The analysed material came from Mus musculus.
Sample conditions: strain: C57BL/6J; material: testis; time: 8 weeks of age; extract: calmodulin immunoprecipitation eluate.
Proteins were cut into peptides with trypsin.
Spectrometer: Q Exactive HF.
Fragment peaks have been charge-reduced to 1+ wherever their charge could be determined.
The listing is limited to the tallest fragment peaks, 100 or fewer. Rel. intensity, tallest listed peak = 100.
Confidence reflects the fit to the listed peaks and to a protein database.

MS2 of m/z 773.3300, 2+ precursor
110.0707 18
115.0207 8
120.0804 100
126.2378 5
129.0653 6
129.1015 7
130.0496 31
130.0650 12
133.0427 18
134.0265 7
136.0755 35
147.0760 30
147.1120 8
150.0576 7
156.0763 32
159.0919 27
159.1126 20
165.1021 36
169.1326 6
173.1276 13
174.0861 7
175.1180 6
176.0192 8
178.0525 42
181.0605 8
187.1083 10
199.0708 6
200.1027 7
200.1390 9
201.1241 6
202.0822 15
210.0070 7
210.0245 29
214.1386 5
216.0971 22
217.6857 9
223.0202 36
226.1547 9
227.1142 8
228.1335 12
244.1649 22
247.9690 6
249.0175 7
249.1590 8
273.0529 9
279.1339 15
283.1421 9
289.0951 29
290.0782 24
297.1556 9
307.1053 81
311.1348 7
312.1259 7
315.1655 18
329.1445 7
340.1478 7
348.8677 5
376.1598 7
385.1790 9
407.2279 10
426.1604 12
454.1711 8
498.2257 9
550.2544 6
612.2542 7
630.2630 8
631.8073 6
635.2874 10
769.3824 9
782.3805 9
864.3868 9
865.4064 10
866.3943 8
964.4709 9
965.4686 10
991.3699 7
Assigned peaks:
mz,ion
147.0760,y1 +Q
307.1053,y2 +C(cam)
454.1711,y3 +F
187.1083,b2 +SV
315.1655,b3 +Q
630.2630,b6 +AED
129.0653,y1-H2O
130.0496,y1-NH3
289.0951,y2-H2O
290.0782,y2-NH3
297.1556,b3-H2O
498.2257,b5-NH3
612.2542,b6-H2O
159.1126,a2
311.1348,QAE-H2O internal
329.1445,QAE internal
120.0804,immonium F
133.0427,immonium C(cam)
136.0755,immonium Y
Rank 1: SVQAEDLADYFC(cam)Q
ID confidence: 99%
Other contenders: nothing close
Monoisotopic mass: 1544.6453 Da | Precursor error: +0.1 ppm | Intensity explained: 41% | Bond coverage: 6 of 12